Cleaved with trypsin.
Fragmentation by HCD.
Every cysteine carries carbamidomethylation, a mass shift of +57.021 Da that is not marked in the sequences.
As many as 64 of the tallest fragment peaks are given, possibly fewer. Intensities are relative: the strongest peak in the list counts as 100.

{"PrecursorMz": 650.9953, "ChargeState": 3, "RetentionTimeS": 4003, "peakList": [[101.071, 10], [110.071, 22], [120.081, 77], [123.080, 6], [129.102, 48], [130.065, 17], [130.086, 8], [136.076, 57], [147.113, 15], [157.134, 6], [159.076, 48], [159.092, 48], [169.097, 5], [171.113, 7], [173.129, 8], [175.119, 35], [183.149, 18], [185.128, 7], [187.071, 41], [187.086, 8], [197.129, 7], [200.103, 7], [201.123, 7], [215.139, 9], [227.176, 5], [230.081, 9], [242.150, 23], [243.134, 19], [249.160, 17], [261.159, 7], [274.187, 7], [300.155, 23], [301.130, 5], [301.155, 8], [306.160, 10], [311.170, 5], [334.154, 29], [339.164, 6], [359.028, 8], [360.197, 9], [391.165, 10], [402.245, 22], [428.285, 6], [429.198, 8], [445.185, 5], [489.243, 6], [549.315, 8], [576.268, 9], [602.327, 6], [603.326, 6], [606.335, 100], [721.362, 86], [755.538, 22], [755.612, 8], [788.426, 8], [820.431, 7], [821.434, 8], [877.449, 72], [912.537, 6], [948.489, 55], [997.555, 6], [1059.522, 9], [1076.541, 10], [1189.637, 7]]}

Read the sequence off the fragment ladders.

The 3+ precursor at m/z 650.9953 corresponds to a neutral mass of 1949.964 Da.

We read the y series from the C-terminus, starting from water plus a proton (19.018):
y1 175.119: +156.101 = R
y2 274.187: +99.068 = V
y3 402.245: +128.058 = Q
y4 549.315: +147.070 = F
y5 606.335: +57.020 = G
y6 721.362: +115.027 = D
y7 820.431: +99.069 = V
y8 877.449: +57.018 = G
y9 948.489: +71.040 = A
y10 1076.541: +128.052 = Q
y11 1189.637: +113.096 = L/I
Delta (MH+ - last y): 761.33 = a gap (residues unknown)

Stepping through the b ions from the N-terminus, beginning from a proton (1.007):
b? 187.071: +186.064 = a gap that may be W, or A + D, or E + G (this step gives no order)
b? 300.155: +113.084 = L/I
b? 429.198: +129.043 = E
b? 576.268: +147.070 = F

Between the cleavages of b 576.268 and y 1189.637, by the precursor mass: 186.07 = W

That gives [186.064]LEFWLQAGVDGFQVR; these steps do not settle the rest. L stands for leucine or isoleucine, which have the same mass.

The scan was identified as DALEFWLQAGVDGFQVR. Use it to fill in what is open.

186.064: DA, 186.064 by calculation
Total: 1949.964 Da calculated, 1949.964 Da from the precursor.

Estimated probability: 0.99
Explained peaks: 101.071 immonium Q, 120.081 immonium F, 157.134 int AL-CO, 159.076 a2, 159.092 immonium W, 175.119 y1, 185.128 int AL, 187.071 b2, 200.103 int QA, 215.139 int LE-CO, 242.150 int LQ, 243.134 int LE, 274.187 y2, 300.155 b3, 306.160 int FW-CO, 334.154 int FW, 402.245 y3, 429.198 b4, 549.315 y4, 576.268 b5, 606.335 y5, 721.362 y6, 820.431 y7, 877.449 y8, 948.489 y9, 1059.522 y10-NH3, 1076.541 y10, 1189.637 y11